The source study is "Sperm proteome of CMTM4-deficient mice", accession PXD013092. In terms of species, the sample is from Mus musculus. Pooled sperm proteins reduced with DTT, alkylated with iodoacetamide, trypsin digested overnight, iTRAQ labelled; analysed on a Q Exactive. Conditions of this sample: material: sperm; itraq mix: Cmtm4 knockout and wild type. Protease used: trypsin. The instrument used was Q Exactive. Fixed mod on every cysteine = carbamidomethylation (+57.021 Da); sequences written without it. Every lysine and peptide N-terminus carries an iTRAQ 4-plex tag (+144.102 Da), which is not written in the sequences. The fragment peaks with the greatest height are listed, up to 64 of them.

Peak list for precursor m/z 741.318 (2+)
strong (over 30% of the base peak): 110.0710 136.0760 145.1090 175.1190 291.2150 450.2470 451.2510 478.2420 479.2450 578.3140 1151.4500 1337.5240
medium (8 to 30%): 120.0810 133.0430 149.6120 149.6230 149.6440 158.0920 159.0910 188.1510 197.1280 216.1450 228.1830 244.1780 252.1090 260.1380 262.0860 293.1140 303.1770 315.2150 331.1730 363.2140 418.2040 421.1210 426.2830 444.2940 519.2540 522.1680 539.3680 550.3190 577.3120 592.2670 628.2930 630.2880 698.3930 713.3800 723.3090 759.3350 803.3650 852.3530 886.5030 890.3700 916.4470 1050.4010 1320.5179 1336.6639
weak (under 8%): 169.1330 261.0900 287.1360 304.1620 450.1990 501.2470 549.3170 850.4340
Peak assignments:
  175.12 y1
  304.16 y2
  630.29 y4
  759.34 y5
  890.37 y6
  1050.40 y7
  1151.45 y8
  592.27 b3
  723.31 b4
  852.35 b5
  158.09 y1-NH3
  287.14 y2-NH3
  450.20 y3-NH3
  421.12 int CME
  522.17 int TCME
  133.04 C(cam) immonium
  136.08 Y immonium
  159.09 W immonium
  145.11 tag ion
Peptide candidates:
  WTCMEYYER 0.99
Matched intensity: 34%
Protein match: TSC22 domain family protein 2 (Tsc22d2, E9Q7M2)
Residues: 168-176
Taxon: Mus musculus
Observed mass: 1480.621 Da
Order not shown by the fragments: none